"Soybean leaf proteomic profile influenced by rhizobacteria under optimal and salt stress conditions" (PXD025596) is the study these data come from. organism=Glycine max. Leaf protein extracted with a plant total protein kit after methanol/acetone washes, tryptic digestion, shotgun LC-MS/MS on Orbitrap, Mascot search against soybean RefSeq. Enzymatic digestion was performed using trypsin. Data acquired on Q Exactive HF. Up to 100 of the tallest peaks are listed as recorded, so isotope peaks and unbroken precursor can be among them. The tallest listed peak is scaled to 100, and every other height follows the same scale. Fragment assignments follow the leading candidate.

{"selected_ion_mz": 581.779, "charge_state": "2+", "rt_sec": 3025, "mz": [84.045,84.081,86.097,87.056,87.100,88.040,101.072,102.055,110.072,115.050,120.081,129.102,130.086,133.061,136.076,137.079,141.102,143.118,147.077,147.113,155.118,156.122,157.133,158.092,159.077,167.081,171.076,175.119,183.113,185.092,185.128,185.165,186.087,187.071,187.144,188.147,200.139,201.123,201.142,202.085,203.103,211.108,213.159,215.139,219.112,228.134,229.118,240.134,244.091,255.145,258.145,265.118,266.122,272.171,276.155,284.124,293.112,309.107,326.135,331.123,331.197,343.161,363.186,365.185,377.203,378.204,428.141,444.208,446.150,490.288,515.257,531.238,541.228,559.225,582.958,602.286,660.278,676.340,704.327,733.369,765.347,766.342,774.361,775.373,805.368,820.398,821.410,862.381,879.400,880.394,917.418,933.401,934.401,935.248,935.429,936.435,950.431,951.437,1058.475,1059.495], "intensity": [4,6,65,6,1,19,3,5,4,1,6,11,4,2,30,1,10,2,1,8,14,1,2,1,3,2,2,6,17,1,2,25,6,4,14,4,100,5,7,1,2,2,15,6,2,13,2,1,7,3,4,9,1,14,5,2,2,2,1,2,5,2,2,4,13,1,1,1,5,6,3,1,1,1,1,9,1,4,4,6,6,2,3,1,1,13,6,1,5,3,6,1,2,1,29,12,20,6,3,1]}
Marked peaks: 147.113 -> y1 | 276.155 -> y2 | 377.203 -> y3 | 490.288 -> y4 | 733.369 -> y7 | 820.398 -> y8 | 935.429 -> y9 | 228.134 -> b2 | 343.161 -> b3 | 129.102 -> y1-H2O | 130.086 -> y1-NH3 | 258.145 -> y2-H2O | 917.418 -> y9-H2O | 211.108 -> b2-NH3 | 326.135 -> b3-NH3 | 87.056 -> a1 | 200.139 -> a2 | 115.050 -> internal-GG | 159.077 -> internal-GE-CO | 187.071 -> internal-GE | 187.144 -> internal-LT-CO | 201.123 -> internal-ID-CO | 215.139 -> internal-LT | 229.118 -> internal-ID | 244.091 -> internal-GGE | 331.123 -> internal-SGGE | 84.045 -> immonium E-H2O | 84.081 -> immonium K-NH3 | 86.097 -> immonium L/I | 88.040 -> immonium D | 102.055 -> immonium E | 87.100 -> immonium L/I 13C | 188.147 -> internal-LT-CO 13C | 201.142 -> a2 13C | 378.204 -> y3 13C | 936.435 -> y9 13C
Match: NIDSGGELTEK
Confidence in the match: 90%
PTMs: none | Molecular formula: C47H79N13O21 | Calculated monoisotopic mass: 1161.5513 Da